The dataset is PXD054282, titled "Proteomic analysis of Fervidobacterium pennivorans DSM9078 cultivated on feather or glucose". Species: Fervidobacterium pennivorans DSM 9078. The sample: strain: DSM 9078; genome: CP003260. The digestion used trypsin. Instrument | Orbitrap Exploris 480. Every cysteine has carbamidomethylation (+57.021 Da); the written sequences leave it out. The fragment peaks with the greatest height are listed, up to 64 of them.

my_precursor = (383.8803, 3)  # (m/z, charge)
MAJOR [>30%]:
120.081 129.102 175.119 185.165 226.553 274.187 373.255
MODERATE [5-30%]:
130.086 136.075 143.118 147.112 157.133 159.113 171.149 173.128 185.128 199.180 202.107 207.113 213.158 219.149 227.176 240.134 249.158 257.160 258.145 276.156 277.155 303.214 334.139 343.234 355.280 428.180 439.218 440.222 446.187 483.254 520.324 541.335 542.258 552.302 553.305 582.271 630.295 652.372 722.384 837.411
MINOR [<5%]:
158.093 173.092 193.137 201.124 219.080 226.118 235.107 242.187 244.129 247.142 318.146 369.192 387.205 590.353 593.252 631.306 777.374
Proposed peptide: ALKDSDFVVR (prob. 99%)
Molecular formula: C51H84N14O16 | Explained intensity: 44% | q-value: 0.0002 | Protein: HEAT repeat-containing protein (Ferpe_1712, H9UE25) | Species: Fervidobacterium pennivorans | Measured neutral mass: 1148.619 Da | Residues the ladder does not order: A1-L2
Fragment annotation: {"120.081": "Imm-F", "157.133": "a2", "158.093": "y1-NH3", "175.119": "y1", "185.128": "b2", "219.149": "internal-FV-CO", "242.187": "internal-LK", "244.129": "internal-KD", "247.142": "internal-FV", "257.160": "y2-NH3", "258.145": "b5 2+", "274.187": "y2", "373.255": "y3", "446.187": "internal-KDSD", "483.254": "y8 2+", "520.324": "y4", "722.384": "y6", "777.374": "b7", "837.411": "y7"}